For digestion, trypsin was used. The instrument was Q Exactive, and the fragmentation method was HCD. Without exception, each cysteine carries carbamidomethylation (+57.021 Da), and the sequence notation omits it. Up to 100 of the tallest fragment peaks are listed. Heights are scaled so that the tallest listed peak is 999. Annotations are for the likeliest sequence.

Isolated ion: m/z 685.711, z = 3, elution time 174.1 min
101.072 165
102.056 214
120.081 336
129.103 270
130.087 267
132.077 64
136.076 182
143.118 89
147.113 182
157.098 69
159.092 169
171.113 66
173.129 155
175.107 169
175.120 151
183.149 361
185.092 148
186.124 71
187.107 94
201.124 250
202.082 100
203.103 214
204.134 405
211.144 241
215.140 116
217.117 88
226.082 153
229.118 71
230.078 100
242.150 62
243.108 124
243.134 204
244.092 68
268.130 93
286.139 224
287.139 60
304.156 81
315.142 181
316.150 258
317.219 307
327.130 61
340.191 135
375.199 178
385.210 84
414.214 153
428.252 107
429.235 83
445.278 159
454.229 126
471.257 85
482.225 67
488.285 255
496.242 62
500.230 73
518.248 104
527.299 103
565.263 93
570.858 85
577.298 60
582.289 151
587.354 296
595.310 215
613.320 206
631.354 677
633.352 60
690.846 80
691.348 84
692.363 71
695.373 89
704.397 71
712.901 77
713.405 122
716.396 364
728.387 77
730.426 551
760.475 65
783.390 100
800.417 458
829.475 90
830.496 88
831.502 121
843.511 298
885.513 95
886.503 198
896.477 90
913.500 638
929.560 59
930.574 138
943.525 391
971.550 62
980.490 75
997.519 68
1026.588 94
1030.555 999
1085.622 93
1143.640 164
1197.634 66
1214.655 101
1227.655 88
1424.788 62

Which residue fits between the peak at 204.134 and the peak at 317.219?
The residue matching the gap of 113.085 is leucine or isoleucine (L/I), residue mass 113.084.

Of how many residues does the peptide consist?
Number of residues: 18.

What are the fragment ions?
- 101.072: immonium Q
- 102.056: immonium E
- 129.103: y1-H2O
- 130.087: y1-NH3
- 147.113: y1
- 159.092: immonium W
- 175.107: a2
- 185.092: b2-H2O
- 186.124: y2-H2O
- 187.107: y2-NH3
- 203.103: b2
- 204.134: y2
- 286.139: b3-H2O
- 316.150: TVD internal
- 317.219: y3
- 385.210: b4-H2O
- 414.214: VWQ internal
- 428.252: y4-NH3
- 429.235: TVDL internal
- 445.278: y4
- 454.229: PIEN internal
- 518.248: b5
- 527.299: QLVW internal
- 582.289: PIENQ internal
- 613.320: b6-H2O
- 631.354: y5
- 695.373: PIENQL internal
- 712.901: y12^2
- 713.405: y6-NH3
- 728.387: b7
- 730.426: y6
- 843.511: y7
- 1085.622: y9
- 1197.634: y10-NH3
- 1214.655: y10

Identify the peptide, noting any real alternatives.
TTTVDLPIENQLVWQIGK, almost certain, 99%

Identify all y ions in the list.
y1, y2, y3, y4, y5, y6, y7, y9, y10 and y12.

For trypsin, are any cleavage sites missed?
None were missed.